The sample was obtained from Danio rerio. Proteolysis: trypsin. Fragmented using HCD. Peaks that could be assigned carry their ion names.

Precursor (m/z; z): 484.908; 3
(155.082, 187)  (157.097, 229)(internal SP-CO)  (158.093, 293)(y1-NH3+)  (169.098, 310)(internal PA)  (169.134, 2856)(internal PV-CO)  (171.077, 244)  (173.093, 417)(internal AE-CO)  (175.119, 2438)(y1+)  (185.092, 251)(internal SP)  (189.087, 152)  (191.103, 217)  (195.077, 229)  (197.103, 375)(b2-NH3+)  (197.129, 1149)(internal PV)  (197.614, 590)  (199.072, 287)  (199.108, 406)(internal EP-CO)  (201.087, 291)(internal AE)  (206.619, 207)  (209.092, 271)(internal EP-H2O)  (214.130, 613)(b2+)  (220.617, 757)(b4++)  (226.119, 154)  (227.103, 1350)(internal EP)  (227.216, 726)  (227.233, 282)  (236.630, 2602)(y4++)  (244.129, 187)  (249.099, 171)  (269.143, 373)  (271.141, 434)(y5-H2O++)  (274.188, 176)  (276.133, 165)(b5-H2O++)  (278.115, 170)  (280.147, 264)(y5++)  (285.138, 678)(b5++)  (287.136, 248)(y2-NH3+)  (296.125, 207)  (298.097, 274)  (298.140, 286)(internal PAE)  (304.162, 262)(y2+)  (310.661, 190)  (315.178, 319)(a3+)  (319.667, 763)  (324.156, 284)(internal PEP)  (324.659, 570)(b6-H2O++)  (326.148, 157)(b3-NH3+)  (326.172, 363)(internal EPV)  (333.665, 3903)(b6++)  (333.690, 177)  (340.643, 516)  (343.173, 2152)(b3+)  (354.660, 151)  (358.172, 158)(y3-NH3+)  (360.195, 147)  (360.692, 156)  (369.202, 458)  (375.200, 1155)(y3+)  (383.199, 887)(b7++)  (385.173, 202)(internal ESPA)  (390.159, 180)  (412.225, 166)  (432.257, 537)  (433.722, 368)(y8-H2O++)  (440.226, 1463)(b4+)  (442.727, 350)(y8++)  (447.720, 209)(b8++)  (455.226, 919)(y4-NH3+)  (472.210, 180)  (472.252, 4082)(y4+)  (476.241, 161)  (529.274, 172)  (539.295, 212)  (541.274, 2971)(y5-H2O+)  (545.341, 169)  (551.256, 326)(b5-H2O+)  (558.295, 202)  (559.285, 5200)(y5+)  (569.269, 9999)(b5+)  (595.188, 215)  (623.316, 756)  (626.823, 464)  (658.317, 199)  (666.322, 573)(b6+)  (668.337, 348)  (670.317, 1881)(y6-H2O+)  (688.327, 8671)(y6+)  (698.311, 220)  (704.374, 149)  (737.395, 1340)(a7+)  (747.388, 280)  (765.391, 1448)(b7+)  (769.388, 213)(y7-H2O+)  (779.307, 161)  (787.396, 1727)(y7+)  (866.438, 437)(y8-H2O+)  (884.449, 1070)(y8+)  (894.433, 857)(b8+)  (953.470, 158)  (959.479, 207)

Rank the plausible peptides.
GREPEPVESPAER (prob. 0.99)

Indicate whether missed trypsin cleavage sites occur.
Yes: after R2 (1 in all).

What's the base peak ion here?
The signal at m/z 569.269 corresponds to b5+, namely the first 5 residues (GREPE), charge 1+.

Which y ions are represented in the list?
y1, y2, y3, y4, y5, y6, y7 and y8.

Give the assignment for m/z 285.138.
At m/z 285.138: b5++, corresponding to the first 5 residues (GREPE), charge 2+.